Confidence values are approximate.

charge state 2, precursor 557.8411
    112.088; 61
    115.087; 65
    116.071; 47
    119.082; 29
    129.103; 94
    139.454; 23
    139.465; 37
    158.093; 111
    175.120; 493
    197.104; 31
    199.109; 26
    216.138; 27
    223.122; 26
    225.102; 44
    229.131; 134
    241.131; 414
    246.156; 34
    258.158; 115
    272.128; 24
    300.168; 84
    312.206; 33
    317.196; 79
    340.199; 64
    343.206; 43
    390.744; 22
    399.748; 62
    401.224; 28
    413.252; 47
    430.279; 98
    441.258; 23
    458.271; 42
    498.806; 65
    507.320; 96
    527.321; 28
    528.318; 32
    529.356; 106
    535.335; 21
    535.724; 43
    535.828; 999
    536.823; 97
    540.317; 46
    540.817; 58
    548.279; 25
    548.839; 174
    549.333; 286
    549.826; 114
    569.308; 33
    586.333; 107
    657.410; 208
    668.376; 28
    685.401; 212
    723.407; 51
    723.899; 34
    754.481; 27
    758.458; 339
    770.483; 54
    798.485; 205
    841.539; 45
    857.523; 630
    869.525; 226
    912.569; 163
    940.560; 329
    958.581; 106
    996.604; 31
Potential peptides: {"TRVTQVLAAR": "99%"}
Calculated mass: 1113.6618 Da | Explained intensity: 69% | Bonds covered: 9 of 9 | Protein match: Phosphomethylpyrimidine synthase (DEACI_0775, A0A8S0Y1Z0) | Location: 2-11 | Species: Acididesulfobacillus acetoxydans | Residues the ladder does not order: none
Annotated peaks:
- R-NH3 immonium, 112.09
- y1-NH3, 158.09
- y1, 175.12
- y2-NH3, 229.13
- b2-NH3, 241.13
- y2, 246.16
- b2, 258.16
- y3-NH3, 300.17
- y3, 317.20
- b3-NH3, 340.20
- b6++, 343.21
- b7-H2O++, 390.74
- b7++, 399.75
- y4-NH3, 413.25
- y4, 430.28
- b4, 458.27
- y9-NH3++, 498.81
- y9++, 507.32
- y5, 529.36
- precursor-H2O++, 548.84
- precursor-NH3++, 549.33
- b5-NH3, 569.31
- b5, 586.33
- y6, 657.41
- b6-NH3, 668.38
- b6, 685.40
- y7, 758.46
- b7, 798.49
- y8, 857.52
- b8, 869.53
- a9, 912.57
- b9, 940.56
- y9-NH3, 996.60

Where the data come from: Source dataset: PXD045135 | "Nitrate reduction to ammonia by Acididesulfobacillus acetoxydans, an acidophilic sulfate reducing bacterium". Material from Acididesulfobacillus acetoxydans was analysed. Experimental condition: strain: DSM 29876; material: cells; medium: anoxic basal medium with glycerol and yeast extract; time: mid-exponential phase; treatment: sulfate as electron acceptor (20 mM sulfate). Digest: trypsin. The instrument in this experiment was Orbitrap Exploris 480; ions were fragmented by HCD.